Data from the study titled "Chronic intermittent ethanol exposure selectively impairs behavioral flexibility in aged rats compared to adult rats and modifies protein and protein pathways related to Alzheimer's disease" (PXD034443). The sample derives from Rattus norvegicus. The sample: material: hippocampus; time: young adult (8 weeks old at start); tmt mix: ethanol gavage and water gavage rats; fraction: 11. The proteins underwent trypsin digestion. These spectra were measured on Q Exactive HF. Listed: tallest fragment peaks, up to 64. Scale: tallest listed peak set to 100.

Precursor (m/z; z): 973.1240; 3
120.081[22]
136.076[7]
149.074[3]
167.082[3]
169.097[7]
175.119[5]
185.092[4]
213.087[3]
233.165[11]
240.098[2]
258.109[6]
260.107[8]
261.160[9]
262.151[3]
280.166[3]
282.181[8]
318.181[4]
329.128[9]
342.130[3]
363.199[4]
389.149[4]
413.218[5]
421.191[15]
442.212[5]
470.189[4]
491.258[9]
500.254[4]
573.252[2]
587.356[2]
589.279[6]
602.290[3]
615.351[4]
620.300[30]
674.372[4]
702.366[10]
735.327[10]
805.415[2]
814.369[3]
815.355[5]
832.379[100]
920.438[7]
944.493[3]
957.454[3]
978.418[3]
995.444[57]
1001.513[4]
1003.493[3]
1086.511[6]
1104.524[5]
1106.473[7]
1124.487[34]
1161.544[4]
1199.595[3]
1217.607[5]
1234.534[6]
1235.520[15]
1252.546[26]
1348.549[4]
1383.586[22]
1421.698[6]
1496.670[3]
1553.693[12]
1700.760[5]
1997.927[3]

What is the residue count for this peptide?
Number of residues: 25.

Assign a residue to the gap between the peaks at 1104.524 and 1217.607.
They sit 113.083 apart, and that matches leucine or isoleucine (L/I) (residue mass 113.084).

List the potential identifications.
FLC[+57.0215]PAIMSPSLFGLMQEYPDEQTSR, firm

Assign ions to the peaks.
120.081 (immonium F), 136.076 (immonium Y), 167.082 (internal-SP-H2O), 169.097 (internal-PA), 175.119 (y1+), 185.092 (internal-SP), 213.087 (internal-PD), 233.165 (a2+), 240.098 (internal-QE-H2O), 258.109 (internal-QE), 260.107 (internal-MQ), 261.160 (b2+), 262.151 (y2+), 282.181 (internal-PAI), 318.181 (internal-LFG), 329.128 (internal-C[+57.0215]PA), 342.130 (internal-PDE), 363.199 (y3+), 389.149 (internal-MQE), 421.191 (b3+), 442.212 (internal-LC[+57.0215]PA), 470.189 (internal-PDEQ), 491.258 (y4+), 500.254 (internal-PAIMS), 589.279 (b5+), 602.290 (y5-H2O+), 615.351 (internal-PSLFGL), 620.300 (y5+), 674.372 (a6+), 702.366 (b6+), 735.327 (y6+), 814.369 (y7-H2O+), 815.355 (y7-NH3+), 832.379 (y7+), 920.438 (b8+), 978.418 (y8-NH3+), 995.444 (y8+), 1086.511 (b10-H2O+), 1104.524 (b10+), 1106.473 (y9-H2O+), 1124.487 (y9+), 1199.595 (b11-H2O+), 1217.607 (b11+), 1234.534 (y10-H2O+), 1235.520 (y10-NH3+), 1252.546 (y10+), 1383.586 (y11+), 1421.698 (b13+), 1496.670 (y12+), 1553.693 (y13+), 1700.760 (y14+), 1997.927 (y17+)

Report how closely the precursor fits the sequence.
The calculated m/z is 973.1238, so the error is +0.2 ppm.

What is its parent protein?
Ras/Rap GTPase-activating protein SynGAP (Syngap1, Q9QUH6), residues 597 to 621.

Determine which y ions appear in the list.
y1, y2, y3, y4, y5, y6, y7, y8, y9, y10, y11, y12, y13, y14 and y17.